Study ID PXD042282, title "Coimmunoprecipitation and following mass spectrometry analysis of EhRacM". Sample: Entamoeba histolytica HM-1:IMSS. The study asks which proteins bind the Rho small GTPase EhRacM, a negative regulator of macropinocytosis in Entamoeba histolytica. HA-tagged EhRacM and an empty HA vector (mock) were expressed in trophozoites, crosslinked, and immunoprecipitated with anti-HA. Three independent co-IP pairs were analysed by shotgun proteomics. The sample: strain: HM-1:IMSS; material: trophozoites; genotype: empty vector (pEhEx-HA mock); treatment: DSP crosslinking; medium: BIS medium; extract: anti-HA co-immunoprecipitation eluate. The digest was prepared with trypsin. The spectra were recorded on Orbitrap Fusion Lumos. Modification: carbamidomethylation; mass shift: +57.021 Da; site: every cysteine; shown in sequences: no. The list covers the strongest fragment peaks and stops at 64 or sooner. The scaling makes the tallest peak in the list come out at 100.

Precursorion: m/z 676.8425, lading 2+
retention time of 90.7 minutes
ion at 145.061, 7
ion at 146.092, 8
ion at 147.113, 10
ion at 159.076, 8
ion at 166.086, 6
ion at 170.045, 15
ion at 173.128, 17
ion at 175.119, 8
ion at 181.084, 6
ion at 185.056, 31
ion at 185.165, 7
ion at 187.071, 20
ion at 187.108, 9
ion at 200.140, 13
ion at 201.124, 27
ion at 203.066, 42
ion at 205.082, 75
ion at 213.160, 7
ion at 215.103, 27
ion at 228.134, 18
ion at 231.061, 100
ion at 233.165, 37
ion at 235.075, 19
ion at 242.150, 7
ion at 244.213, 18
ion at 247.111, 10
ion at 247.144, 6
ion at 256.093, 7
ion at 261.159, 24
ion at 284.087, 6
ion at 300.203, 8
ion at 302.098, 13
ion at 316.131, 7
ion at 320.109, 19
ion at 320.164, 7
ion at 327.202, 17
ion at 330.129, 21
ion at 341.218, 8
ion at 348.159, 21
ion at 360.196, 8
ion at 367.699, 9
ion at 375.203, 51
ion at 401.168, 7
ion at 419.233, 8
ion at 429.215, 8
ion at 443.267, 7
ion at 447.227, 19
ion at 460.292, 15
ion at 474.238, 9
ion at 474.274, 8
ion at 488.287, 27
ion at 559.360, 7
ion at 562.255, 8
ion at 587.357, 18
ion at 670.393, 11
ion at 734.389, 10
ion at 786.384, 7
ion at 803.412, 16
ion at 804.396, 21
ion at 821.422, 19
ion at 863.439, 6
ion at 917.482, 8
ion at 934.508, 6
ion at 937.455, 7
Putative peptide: FLNLVM[Oxidation]SLVDDA [99%]
Mass error: +0.8 ppm; Bond coverage: 9 of 11; From protein: Grainin, putative (EHI_120360, B1N4A1)
Ion assignments:
ion at 145.061, 7 <none>
ion at 146.092, 8 <none>
ion at 147.113, 10 <none>
ion at 159.076, 8 <none>
ion at 166.086, 6 <none>
ion at 170.045, 15 <none>
ion at 173.128, 17 <none>
ion at 175.119, 8 <none>
ion at 181.084, 6 <none>
ion at 185.056, 31 <none>
ion at 185.165, 7 <none>
ion at 187.071, 20 <y2-H2O>
ion at 187.108, 9 <none>
ion at 200.140, 13 <none>
ion at 201.124, 27 <none>
ion at 203.066, 42 <none>
ion at 205.082, 75 <y2>
ion at 213.160, 7 <none>
ion at 215.103, 27 <none>
ion at 228.134, 18 <none>
ion at 231.061, 100 <none>
ion at 233.165, 37 <a2>
ion at 235.075, 19 <none>
ion at 242.150, 7 <none>
ion at 244.213, 18 <none>
ion at 247.111, 10 <none>
ion at 247.144, 6 <none>
ion at 256.093, 7 <none>
ion at 261.159, 24 <b2>
ion at 284.087, 6 <none>
ion at 300.203, 8 <none>
ion at 302.098, 13 <y3-H2O>
ion at 316.131, 7 <none>
ion at 320.109, 19 <y3>
ion at 320.164, 7 <none>
ion at 327.202, 17 <int(NLV)>
ion at 330.129, 21 <int(VDD)>
ion at 341.218, 8 <int(LNL)>
ion at 348.159, 21 <int(M[Oxidation]SL)>
ion at 360.196, 8 <int(LVM[Oxidation])>
ion at 367.699, 9 <none>
ion at 375.203, 51 <b3>
ion at 401.168, 7 <y4-H2O>
ion at 419.233, 8 <none>
ion at 429.215, 8 <none>
ion at 443.267, 7 <none>
ion at 447.227, 19 <int(LVM[Oxidation]S)>
ion at 460.292, 15 <a4>
ion at 474.238, 9 <int(NLVM[Oxidation])>
ion at 474.274, 8 <none>
ion at 488.287, 27 <b4>
ion at 559.360, 7 <a5>
ion at 562.255, 8 <none>
ion at 587.357, 18 <b5>
ion at 670.393, 11 <b6-CH4SO>
ion at 734.389, 10 <b6>
ion at 786.384, 7 <none>
ion at 803.412, 16 <b7-H2O>
ion at 804.396, 21 <b7-NH3>
ion at 821.422, 19 <b7>
ion at 863.439, 6 <none>
ion at 917.482, 8 <b8-NH3>
ion at 934.508, 6 <b8>
ion at 937.455, 7 <none>